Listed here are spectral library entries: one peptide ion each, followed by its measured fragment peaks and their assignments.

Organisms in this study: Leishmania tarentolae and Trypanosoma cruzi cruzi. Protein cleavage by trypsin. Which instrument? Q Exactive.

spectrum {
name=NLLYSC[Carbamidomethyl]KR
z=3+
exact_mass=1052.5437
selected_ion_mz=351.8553
ProductMz;rel. int.;assignment
85.102;1934;
86.097;8110;Imm-L/I
87.056;1674;a1
110.071;878;
113.107;704;
129.101;1016;
136.076;10000;Imm-Y
141.102;1531;
155.118;875;
166.087;781;
175.118;2316;y1
179.001;1210;
183.112;1022;
197.012;8218;
200.139;2600;a2
213.135;1058;
215.022;3193;
225.007;5698;
233.092;784;
237.159;1135;
243.016;4521;
243.041;834;
249.158;1086;
261.642;917;
270.156;734;
275.641;1722;y4^2
279.169;835;
288.203;870;
317.167;2134;
334.170;733;
340.504;1262;
343.174;1439;
348.166;771;y5-H2O^2
357.173;4817;y5^2
413.714;1545;y6^2
425.260;1440;
463.243;938;y3
539.306;1631;
550.277;4402;y4
713.339;1511;y5
}
Probability correct: 0.99

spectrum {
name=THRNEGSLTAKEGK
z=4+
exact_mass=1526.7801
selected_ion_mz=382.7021
ProductMz;rel. int.;assignment
110.072;1637;Imm-H
111.184;493;
112.087;729;Imm-R-NH3
115.911;399;
116.043;401;
125.728;469;
129.103;10000;y1-H2O
130.087;1514;y1-NH3
138.577;434;
145.097;473;
147.113;1516;y1
175.119;1886;
187.075;453;
195.676;478;
199.108;660;
204.135;2284;y2
227.103;807;
237.976;757;
239.114;856;b2
239.971;2494;
240.135;728;
257.983;1064;
304.111;515;
315.167;1400;y3-H2O
333.178;1234;y3
430.234;539;int TAKE
461.273;1290;y4
514.300;533;y5-H2O
522.293;635;
532.308;1113;y5
633.357;870;y6
1549.669;540;
1555.374;623;
}
Probability correct: 0.99